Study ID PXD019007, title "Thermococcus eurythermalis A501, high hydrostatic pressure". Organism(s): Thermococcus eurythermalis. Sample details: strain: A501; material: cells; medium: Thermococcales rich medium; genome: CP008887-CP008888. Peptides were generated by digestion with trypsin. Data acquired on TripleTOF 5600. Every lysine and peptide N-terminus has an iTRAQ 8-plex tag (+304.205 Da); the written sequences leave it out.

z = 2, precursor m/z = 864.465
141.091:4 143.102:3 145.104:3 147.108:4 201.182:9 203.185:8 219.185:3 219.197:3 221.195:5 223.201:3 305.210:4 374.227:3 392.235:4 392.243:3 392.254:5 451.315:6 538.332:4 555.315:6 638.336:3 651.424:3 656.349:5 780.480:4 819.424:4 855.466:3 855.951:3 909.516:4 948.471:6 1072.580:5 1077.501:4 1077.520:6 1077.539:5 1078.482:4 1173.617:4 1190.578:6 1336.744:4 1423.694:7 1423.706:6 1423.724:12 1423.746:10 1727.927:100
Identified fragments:
* 305.210 = intact tag
* 392.243 = b1
* 451.315 = y1
* 555.315 = b2
* 638.336 = b3-H2O
* 651.424 = y3
* 656.349 = b3
* 780.480 = y4
* 819.424 = b4
* 855.466 = prec-H2O^2
* 855.951 = prec-NH3^2
* 909.516 = y5
* 948.471 = b5
* 1072.580 = y6
* 1077.501 = b6
* 1173.617 = y7
* 1190.578 = b7
* 1727.927 = prec
Proposed sequence: SYTYEELSK
Posterior probability: 99%
PTMs: only the fixed ones
Theoretical neutral mass: 1726.9239 Da
Explained intensity: 60%
Protein: Adenine phosphoribosyltransferase (TEU_05370, A0A097QTL9)
Taxon: Thermococcus eurythermalis
Stretches of unproven order: none